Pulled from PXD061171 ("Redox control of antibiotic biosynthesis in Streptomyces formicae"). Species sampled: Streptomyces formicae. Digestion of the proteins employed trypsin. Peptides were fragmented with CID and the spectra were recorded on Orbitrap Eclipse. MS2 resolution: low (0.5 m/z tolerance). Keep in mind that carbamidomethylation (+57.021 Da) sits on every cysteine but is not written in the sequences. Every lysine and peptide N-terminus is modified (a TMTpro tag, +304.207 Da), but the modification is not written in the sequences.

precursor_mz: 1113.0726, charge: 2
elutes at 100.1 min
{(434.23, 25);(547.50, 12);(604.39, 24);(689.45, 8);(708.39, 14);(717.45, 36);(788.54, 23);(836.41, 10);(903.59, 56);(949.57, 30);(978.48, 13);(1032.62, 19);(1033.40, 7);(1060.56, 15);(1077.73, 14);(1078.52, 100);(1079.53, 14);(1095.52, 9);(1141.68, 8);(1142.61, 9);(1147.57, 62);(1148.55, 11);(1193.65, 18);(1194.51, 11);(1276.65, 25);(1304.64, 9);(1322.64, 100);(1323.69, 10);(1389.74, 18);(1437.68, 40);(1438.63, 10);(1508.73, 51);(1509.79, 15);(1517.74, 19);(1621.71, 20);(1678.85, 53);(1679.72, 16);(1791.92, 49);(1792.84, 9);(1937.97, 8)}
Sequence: ELGLADEDELQSWFIR
Probability correct: 0.99
Mods: only the fixed ones | Elemental formula: C94[13C]7H154N22[15N]2O32 | Precursor error: -1.4 ppm | Bonds covered: 12 of 15 | Neutral mass: 2224.131 Da | Stretches of unproven order: S12-F14, I15-R16
Peaks accounted for:
m/z 1078.52: y8
m/z 1322.64: y10
m/z 1147.57: b8
m/z 903.59: b6
m/z 1678.85: y14
m/z 1508.73: y12
m/z 1791.92: y15
m/z 1437.68: y11
m/z 717.45: b4
m/z 949.57: y7
m/z 434.23: b1
m/z 1276.65: b9
m/z 604.39: b3
m/z 788.54: b5
m/z 1621.71: y13
m/z 1032.62: b7
m/z 1517.74: b11
m/z 1193.65: y9
m/z 1389.74: b10
m/z 1679.72: y14 iso1
m/z 1509.79: y12 iso1
m/z 1060.56: y8-H2O
m/z 708.39: y5
m/z 1079.53: y8 iso1
m/z 547.50: b2
m/z 1194.51: y9 iso1
m/z 1148.55: b8 iso1
m/z 1438.63: y11 iso1
m/z 1323.69: y10 iso1
m/z 836.41: y6
m/z 1792.84: y15 iso1
m/z 1304.64: y10-H2O
m/z 1937.97: b14
m/z 689.45: a4